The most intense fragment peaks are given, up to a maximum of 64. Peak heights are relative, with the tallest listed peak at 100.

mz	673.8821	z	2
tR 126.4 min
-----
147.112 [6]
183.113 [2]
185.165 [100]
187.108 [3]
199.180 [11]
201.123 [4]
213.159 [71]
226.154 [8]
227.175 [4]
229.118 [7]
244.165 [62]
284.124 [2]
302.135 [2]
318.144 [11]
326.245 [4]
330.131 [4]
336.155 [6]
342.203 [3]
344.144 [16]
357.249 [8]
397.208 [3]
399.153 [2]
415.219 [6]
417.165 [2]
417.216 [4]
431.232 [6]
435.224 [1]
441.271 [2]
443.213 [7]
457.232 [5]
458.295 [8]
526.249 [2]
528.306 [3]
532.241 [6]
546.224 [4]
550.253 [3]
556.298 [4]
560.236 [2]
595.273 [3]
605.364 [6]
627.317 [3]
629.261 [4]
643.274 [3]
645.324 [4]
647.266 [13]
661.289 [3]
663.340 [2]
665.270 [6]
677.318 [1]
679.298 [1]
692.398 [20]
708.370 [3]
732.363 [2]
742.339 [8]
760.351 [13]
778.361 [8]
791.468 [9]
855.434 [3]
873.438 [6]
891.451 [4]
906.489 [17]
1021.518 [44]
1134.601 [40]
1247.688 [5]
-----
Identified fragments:
147.112 → y1
244.165 → y2
357.249 → y3
458.295 → y4
605.364 → y5
692.398 → y6
791.468 → y7
906.489 → y8
1021.518 → y9
1134.601 → y10
1247.688 → y11
213.159 → b2
326.245 → b3
441.271 → b4
556.298 → b5
226.154 → y2-H2O
185.165 → a2
528.306 → a5
187.108 → internal VS
199.180 → internal LL-CO
201.123 → internal LD-CO
227.175 → internal LL
229.118 → internal LD
284.124 → internal DVS-H2O
302.135 → internal DVS
318.144 → internal SFT-H2O
330.131 → internal DDV
336.155 → internal SFT
342.203 → internal LLD
344.144 → internal LDD
435.224 → internal VSFT
443.213 → internal LDDV
457.232 → internal LLDD
Best hit: VLLDDVSFTIPK
P(correct): 0.99
Alternatives: none found
Precursor error: +0.2 ppm; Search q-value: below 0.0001; Observed mass: 1345.750 Da

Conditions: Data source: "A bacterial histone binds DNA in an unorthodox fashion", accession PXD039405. Sample conditions: organism: Bdellovibrio bacteriovorus; material: cells; extract: whole cell extract; method: Q Exactive, HCD, 120 min gradient. Peptides were generated by digestion with trypsin. Fragmentation technique: HCD.